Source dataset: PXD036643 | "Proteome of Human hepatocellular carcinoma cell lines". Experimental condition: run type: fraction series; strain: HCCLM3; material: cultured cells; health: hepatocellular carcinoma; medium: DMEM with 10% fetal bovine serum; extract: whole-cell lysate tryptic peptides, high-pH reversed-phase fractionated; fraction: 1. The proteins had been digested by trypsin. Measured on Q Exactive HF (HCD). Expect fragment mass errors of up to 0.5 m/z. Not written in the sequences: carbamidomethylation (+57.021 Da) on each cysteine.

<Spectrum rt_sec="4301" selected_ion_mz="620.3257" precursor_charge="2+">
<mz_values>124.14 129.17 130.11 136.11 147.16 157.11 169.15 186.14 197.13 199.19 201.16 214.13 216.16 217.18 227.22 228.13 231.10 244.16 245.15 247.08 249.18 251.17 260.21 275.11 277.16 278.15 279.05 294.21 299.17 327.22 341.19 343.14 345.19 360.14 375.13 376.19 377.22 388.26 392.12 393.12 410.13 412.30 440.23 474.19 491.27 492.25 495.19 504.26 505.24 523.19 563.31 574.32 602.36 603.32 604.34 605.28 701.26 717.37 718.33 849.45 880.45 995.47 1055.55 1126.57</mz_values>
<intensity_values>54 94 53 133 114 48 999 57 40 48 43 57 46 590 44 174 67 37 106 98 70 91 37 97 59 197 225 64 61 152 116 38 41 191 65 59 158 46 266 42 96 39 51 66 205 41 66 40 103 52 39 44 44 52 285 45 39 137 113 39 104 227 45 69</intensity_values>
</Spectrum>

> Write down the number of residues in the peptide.
It has 10 residues.

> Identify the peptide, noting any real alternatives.
LMDYILNVMK
Assignment confidence: 0.99

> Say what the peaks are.
- y1, 147.16
- y2, 278.15
- y3, 377.22
- y4, 491.27
- y5, 604.34
- y6, 717.37
- y7, 880.45
- y8, 995.47
- y9, 1126.57
- b2, 245.15
- b3, 360.14
- b4, 523.19
- y1-H2O, 129.17
- y2-H2O, 260.21
- y4-NH3, 474.19
- b2-H2O, 227.22
- b2-NH3, 228.13
- b3-NH3, 343.14
- b4-H2O, 505.24
- a2, 217.18
- a4, 495.19
- Y immonium, 136.11
- y4+i, 492.25
- y5+i, 605.28

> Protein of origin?
E3 ubiquitin-protein ligase HUWE1 (HUWE1, Q7Z6Z7), residues 766 to 775.